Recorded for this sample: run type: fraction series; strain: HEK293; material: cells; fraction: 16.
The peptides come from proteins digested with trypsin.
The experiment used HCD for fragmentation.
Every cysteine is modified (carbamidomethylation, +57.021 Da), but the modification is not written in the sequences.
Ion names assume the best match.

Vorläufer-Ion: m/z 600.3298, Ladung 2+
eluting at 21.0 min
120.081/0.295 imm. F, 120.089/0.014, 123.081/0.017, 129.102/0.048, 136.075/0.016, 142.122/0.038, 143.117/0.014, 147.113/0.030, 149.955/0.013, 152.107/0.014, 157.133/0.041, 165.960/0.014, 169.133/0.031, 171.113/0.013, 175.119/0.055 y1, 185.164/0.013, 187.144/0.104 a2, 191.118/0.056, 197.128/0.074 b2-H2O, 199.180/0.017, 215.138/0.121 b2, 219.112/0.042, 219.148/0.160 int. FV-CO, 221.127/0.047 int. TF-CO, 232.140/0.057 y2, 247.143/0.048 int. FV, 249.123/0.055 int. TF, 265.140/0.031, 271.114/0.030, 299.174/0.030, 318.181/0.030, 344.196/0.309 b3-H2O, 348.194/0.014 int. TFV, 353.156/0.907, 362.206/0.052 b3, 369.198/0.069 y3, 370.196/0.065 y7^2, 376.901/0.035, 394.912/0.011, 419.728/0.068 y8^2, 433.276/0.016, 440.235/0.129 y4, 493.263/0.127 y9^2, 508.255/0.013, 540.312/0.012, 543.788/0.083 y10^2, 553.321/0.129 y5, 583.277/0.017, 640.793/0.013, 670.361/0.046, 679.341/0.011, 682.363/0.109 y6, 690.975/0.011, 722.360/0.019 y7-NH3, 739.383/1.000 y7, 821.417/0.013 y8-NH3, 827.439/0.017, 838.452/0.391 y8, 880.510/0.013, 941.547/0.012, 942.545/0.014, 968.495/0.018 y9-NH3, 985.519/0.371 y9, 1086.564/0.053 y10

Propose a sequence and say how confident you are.
LTFVGELAHGR - 0.99

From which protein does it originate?
Endoplasmic reticulum mannosyl-oligosaccharide 1,2-alpha-mannosidase (MAN1B1, Q9UKM7), residues 507 to 517.